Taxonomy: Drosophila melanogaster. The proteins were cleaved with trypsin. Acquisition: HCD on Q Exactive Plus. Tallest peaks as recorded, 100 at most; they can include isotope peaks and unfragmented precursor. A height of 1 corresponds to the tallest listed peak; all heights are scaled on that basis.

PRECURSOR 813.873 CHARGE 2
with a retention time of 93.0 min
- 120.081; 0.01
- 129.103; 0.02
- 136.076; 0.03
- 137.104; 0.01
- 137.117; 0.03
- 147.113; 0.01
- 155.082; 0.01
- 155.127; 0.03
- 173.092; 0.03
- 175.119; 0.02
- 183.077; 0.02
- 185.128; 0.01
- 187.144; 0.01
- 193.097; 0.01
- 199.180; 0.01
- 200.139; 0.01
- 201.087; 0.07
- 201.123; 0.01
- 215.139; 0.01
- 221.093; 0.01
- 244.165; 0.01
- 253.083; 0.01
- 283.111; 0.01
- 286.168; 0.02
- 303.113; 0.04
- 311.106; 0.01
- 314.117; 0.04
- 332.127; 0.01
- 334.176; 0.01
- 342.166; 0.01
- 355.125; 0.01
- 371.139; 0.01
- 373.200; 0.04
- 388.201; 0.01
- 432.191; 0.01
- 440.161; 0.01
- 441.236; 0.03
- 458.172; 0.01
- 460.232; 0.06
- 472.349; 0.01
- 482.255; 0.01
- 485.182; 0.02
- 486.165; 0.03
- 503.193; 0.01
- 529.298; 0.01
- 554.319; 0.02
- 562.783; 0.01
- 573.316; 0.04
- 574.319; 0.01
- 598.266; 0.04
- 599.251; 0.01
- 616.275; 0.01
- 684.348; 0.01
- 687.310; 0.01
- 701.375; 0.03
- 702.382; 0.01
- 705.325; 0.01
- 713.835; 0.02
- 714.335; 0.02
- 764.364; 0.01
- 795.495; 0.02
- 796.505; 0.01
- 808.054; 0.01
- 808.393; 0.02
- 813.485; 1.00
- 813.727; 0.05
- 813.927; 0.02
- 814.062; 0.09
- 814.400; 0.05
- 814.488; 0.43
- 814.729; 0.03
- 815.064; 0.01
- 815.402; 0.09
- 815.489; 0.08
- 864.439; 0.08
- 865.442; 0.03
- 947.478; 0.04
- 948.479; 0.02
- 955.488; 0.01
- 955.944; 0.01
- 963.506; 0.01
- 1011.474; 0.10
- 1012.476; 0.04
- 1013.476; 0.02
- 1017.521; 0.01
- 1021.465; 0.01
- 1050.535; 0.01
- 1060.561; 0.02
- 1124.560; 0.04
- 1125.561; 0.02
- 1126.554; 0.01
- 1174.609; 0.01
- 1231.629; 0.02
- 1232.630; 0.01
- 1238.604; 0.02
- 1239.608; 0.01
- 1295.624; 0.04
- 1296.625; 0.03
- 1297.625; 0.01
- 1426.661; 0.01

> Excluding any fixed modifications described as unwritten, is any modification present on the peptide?
Yes. To report: oxidation on M7 and a heavy SILAC label on K14.

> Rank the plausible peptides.
EAMGNIM[+15.9949]YQLSSMK[+8.0142] - firm

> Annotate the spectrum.
immonium Y: 136.076
y1-H2O: 137.117
y1: 155.127
a2: 173.092
b2-H2O: 183.077
b2: 201.087
LS internal: 201.123
M[+15.9949]Y-CO internal: 283.111
y2: 286.168
MGN internal: 303.113
M[+15.9949]Y internal: 311.106
b3-H2O: 314.117
b3: 332.127
b4-H2O: 371.139
y3: 373.200
GNIM[+15.9949] internal: 432.191
y4: 460.232
b5-H2O: 485.182
b5-NH3: 486.165
b5: 503.193
y9++: 562.783
y5: 573.316
y5 isotope: 574.319
b6-H2O: 598.266
b6-NH3: 599.251
b6: 616.275
y6-NH3: 684.348
y6: 701.375
y6 isotope: 702.382
y12-NH3++: 705.325
y12++: 713.835
y12++ isotope: 714.335
y7: 864.439
y7 isotope: 865.442
y8-CH4SO: 947.478
y8-CH4SO isotope: 948.479
y8: 1011.474
y8 isotope: 1012.476
y8 2nd isotope: 1013.476
y9-CH4SO: 1060.561
y9: 1124.560
y9 isotope: 1125.561
y9 2nd isotope: 1126.554
y10-CH4SO: 1174.609
y11-CH4SO: 1231.629
y11-CH4SO isotope: 1232.630
y10: 1238.604
y10 isotope: 1239.608
y11: 1295.624
y11 isotope: 1296.625
y11 2nd isotope: 1297.625
y12: 1426.661

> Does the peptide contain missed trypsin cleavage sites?
The peptide contains none.

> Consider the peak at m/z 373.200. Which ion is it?
m/z 373.200, ion y3, the last 3 residues (SMK), charge 1+.

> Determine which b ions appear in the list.
b2, b3, b5 and b6.